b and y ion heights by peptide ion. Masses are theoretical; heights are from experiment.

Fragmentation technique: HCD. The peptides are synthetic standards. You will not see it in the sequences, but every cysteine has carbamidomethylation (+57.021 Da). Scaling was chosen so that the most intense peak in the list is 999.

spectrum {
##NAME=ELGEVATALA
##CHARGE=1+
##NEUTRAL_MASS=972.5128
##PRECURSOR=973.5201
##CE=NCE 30
MZ Abund label
243.134 346 b2
300.155 999 b3
429.198 946 b4
528.266 373 b5
599.304 813 b6
700.351 240 b7
771.388 679 b8
}

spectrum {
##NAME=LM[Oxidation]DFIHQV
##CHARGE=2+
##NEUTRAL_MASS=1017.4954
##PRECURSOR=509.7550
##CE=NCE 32
MZ Abund label
118.086 200 y1
246.145 200 y2
261.127 180 b2
376.154 210 b3
383.204 999 y3
387.186 70 b6^2+
451.215 70 b7^2+
453.213 80 y7^2+
496.288 170 y4
523.222 180 b4
636.306 80 b5
643.356 190 y5
758.383 739 y6
773.365 70 b6
905.419 460 y7
}

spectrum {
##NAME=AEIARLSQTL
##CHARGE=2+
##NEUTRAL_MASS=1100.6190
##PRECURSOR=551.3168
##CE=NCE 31
MZ Abund label
132.102 320 y1
201.087 999 b2
233.150 629 y2
314.171 130 b3
361.208 10 y3
371.216 20 b7^2+
385.208 30 b4
435.246 20 b8^2+
485.769 40 b9^2+
541.309 290 b5
654.393 190 b6
717.425 180 y6
741.425 360 b7
788.462 769 y7
869.484 999 b8
901.547 989 y8
970.532 230 b9
1030.589 50 y9
}

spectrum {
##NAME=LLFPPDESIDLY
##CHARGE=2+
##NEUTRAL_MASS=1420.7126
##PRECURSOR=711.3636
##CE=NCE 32
MZ Abund label
182.081 999 y1
227.175 794 b2
295.165 282 y2
374.244 102 b3
471.297 102 b4
568.349 26 b5
812.419 154 b7
899.451 205 b8
951.431 51 y8
1012.535 51 b9
1048.483 384 y9
1127.562 282 b10
1240.646 26 b11
}

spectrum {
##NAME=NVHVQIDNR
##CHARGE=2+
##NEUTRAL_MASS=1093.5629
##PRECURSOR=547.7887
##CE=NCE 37
MZ Abund label
175.119 689 y1
289.162 839 y2
351.178 390 b3
404.189 80 y3
441.233 380 y7^2+
450.246 100 b4
517.273 130 y4
645.331 859 y5
744.400 999 y6
881.459 779 y7
}

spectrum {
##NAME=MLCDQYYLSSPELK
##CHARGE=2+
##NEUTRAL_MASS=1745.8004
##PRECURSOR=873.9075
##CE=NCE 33
MZ Abund label
147.113 90 y1
245.132 260 b2
260.197 320 y2
389.239 40 y3
405.162 180 b3
486.292 999 y4
520.189 100 b4
573.324 400 y5
648.248 60 b5
660.356 609 y6
751.845 10 y12^2+
773.440 460 y7
811.311 50 b6
936.504 599 y8
974.375 20 b7
1099.567 350 y9
1227.626 110 y10
1342.652 190 y11
1502.683 170 y12
1615.767 20 y13
}